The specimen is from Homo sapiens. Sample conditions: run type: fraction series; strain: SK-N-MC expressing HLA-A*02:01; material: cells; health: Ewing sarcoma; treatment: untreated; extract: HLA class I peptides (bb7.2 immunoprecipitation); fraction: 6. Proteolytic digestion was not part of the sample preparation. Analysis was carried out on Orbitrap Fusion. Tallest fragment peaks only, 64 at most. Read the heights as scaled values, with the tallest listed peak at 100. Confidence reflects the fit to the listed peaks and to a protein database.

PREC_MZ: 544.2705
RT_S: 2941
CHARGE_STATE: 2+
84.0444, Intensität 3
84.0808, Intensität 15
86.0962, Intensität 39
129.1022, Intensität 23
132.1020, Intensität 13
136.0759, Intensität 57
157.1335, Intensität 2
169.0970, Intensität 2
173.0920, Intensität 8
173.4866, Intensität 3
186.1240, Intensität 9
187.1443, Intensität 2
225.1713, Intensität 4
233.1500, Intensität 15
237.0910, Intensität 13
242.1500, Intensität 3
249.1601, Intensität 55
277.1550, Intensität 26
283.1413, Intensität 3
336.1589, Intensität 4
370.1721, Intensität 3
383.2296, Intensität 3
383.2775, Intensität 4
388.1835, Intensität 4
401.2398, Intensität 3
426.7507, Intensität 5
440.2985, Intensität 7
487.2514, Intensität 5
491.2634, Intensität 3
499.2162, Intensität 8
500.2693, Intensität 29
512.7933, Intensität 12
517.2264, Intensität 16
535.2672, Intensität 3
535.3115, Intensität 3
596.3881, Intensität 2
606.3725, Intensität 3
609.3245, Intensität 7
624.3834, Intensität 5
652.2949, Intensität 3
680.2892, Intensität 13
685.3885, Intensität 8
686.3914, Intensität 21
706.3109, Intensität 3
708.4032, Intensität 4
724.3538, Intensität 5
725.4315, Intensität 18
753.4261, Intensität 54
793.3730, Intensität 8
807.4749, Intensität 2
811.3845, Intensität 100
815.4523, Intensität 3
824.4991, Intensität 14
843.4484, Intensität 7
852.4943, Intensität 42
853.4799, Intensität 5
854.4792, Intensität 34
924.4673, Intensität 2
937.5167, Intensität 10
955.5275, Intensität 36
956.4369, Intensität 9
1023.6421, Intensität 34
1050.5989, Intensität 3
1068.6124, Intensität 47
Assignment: YISDGKEYL
Confidence: confident
PTMs: none | Elemental formula: C50H74N10O17 | Monoisotopic mass: 1086.5233 Da | Share of listed intensity explained: 38% | Order taken from the database: G5-E7
Fragment annotation: y7 811.3845, imm(Y) 136.0759, a2 249.1601, imm(L/I) 86.0962, b2 277.1550, imm(K-NH3) 84.0808, y1 132.1020, b8 956.4369, b7 793.3730, y5 609.3245, y6 724.3538, b7-H2O++ 388.1835, prec-H2O++ 535.2672, imm(E-H2O) 84.0444, y8 924.4673
Looks chimeric with: RLLGPSEVM[+15.9949]A, charge 2, m/z 544.79; its peaks: y2 237.0910, y3 336.1589, b3 383.2775, b4 440.2985, b6 624.3834, y7 706.3109, b7 753.4261, b8 852.4943